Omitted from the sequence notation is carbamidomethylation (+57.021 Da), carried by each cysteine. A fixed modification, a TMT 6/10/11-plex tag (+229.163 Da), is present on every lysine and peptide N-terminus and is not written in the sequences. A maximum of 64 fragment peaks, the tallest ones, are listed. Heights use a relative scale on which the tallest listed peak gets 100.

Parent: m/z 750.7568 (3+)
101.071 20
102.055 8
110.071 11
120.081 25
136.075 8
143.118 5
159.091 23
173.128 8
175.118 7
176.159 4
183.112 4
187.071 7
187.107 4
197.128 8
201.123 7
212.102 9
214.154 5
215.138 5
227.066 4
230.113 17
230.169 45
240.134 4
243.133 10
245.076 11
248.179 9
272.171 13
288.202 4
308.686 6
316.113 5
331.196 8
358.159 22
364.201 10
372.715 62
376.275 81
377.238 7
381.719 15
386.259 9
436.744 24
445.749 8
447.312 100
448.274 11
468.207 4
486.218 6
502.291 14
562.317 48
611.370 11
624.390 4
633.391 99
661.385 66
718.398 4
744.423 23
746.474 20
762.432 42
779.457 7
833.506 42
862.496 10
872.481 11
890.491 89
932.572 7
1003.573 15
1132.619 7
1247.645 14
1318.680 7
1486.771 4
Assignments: 376.28 y1 +K | 447.31 y2 +A | 633.39 y3 +W | 746.47 y4 +L | 833.51 y5 +S | 932.57 y6 +V | 377.24 b1 +F | 448.27 b2 +A | 562.32 b3 +N | 661.39 b4 +V | 762.43 b5 +T | 890.49 b6 +Q | 1003.57 b7 +I | 1132.62 b8 +E | 1247.65 b9 +D | 1318.68 b10 +A | 308.69 y3-NH3++ | 744.42 b5-H2O | 872.48 b6-H2O | 1486.77 b12-H2O | 862.50 a6 | 173.13 internal VT-CO | 183.11 internal VT-H2O | 187.07 internal DA | 187.11 internal VS | 201.12 internal VT | 212.10 internal TQ-H2O | 215.14 internal IE-CO | 227.07 internal ED-H2O | 230.11 internal TQ | 243.13 internal IE | 245.08 internal ED | 316.11 internal EDA | 358.16 internal IED | 486.22 internal QIED | 101.07 imm(Q) | 102.06 imm(E) | 120.08 imm(F) | 159.09 imm(W) | 230.17 intact tag
Interpretation: FANVTQIEDAVSLWAK
Conf.: 99%
Close rivals: none found
Mods: only the fixed ones; Elemental formula: C98[13C]8H166N22[15N]2O29; Calculated monoisotopic mass: 2249.2462 Da; Precursor mass error: +1.1 ppm; Bonds covered: 15 of 15; Protein: Splicing factor 3A subunit 3 (SF3A3, Q12874); Residues: 446-461; Protein's organism: Homo sapiens; Measured neutral mass: 2249.249 Da; Termini: one end was not made by the enzyme; Order taken from the database: none

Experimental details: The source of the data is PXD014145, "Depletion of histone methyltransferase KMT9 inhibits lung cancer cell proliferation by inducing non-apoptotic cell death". Species: Homo sapiens. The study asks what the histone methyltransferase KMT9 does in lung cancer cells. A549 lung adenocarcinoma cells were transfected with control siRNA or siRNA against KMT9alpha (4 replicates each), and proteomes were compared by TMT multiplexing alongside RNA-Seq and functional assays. Sample conditions: strain: A549; material: cells; time: 3 days after transfection; medium: DMEM with 10% fetal calf serum; mixed conditions: siControl and siKMT9alpha knock-down, 4 replicates each. The peptides come from proteins digested with trypsin. Acquisition: HCD on Q Exactive.